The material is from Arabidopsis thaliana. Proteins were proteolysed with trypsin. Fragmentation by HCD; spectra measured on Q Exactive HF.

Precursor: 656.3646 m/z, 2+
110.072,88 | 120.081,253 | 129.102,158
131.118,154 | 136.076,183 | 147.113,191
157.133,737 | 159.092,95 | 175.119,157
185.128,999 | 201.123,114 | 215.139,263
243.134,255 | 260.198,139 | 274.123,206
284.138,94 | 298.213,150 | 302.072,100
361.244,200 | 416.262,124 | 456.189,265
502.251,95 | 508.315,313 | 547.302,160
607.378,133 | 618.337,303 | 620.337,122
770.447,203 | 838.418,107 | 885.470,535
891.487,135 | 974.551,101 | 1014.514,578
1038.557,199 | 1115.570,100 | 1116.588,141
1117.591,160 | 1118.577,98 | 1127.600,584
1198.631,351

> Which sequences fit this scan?
1) IALEDYVFTLK (confidence 99%)

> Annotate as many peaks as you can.
120.081 -> Imm-F, 129.102 -> y1-H2O, 136.076 -> Imm-Y, 147.113 -> y1, 157.133 -> a2, 185.128 -> b2, 215.139 -> int TL, 243.134 -> int LE, 260.198 -> y2, 298.213 -> b3, 361.244 -> y3, 508.315 -> y4, 607.378 -> y5, 770.447 -> y6, 885.470 -> y7, 1014.514 -> y8, 1127.600 -> y9, 1198.631 -> y10

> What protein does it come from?
Arginine-glutamic acid dipeptide repeat protein (At2g47820, Q8GZA1), residues 257 to 267; the same sequence is also encoded elsewhere (other genes: 2).

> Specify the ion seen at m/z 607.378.
Peak at m/z 607.378, assigned y5: the last 5 residues (VFTLK), charge 1+.

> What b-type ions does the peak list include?
b2 and b3.

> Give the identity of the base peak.
It is b2 at m/z 185.128: the first 2 residues (IA), charge 1+.